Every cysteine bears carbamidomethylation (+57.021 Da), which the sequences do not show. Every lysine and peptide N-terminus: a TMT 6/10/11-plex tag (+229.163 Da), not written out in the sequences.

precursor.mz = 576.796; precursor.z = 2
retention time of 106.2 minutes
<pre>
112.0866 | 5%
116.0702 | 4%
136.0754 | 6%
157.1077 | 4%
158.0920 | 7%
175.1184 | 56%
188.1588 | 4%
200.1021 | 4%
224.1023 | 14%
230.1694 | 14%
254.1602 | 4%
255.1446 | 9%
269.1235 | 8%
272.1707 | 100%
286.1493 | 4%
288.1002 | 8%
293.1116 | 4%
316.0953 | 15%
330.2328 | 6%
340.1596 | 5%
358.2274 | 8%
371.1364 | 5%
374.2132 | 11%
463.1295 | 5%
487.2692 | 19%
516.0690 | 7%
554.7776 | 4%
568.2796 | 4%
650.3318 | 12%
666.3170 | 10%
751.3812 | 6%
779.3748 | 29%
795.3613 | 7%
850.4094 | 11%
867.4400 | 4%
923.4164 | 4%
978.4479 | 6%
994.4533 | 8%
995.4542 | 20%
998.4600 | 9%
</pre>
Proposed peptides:
* QEYEAQR	99%
PTMs: only the fixed ones; Elemental formula: C46[13C]4H78N13[15N]O17; Calculated monoisotopic mass: 1151.5774 Da; Matched intensity: 48%; Bond coverage: 6 of 6; Source protein: Dynein regulatory complex subunit 2 (DRC2, A8JB22); Protein's organism: Chlamydomonas reinhardtii; Precursor neutral mass: 1151.577 Da; Residues whose order the peaks leave open: none
Interpreted peaks: 175.1184 [y1], 779.3748 [b4], 487.2692 [b2], 230.1694 [intact tag], 650.3318 [b3], 850.4094 [b5], 374.2132 [y3], 666.3170 [y5], 358.2274 [b1], 158.0920 [y1-NH3], 795.3613 [y6], 136.0754 [imm(Y)], 751.3812 [a4], 330.2328 [a1], 112.0866 [imm(R-NH3)], 200.1021 [internal AQ], 286.1493 [y2-NH3], 293.1116 [internal EY], 568.2796 [prec-NH3^2], 157.1077 [y1-H2O]

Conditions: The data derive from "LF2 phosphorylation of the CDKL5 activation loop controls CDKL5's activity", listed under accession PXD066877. Material from Chlamydomonas reinhardtii was analysed. Flagella proteins separated by SDS-PAGE, in-gel trypsin digestion, TMT 6-plex labelling, high-pH reversed-phase fractionation (8 fractions) or Fe-NTA phosphopeptide enrichment; nanoLC C18 on Q Exactive Plus or Orbitrap Fusion. Conditions of this sample: method: TMT 6-plex, Q Exactive Plus. The proteins underwent trypsin digestion. Tandem mass spectra were obtained by HCD.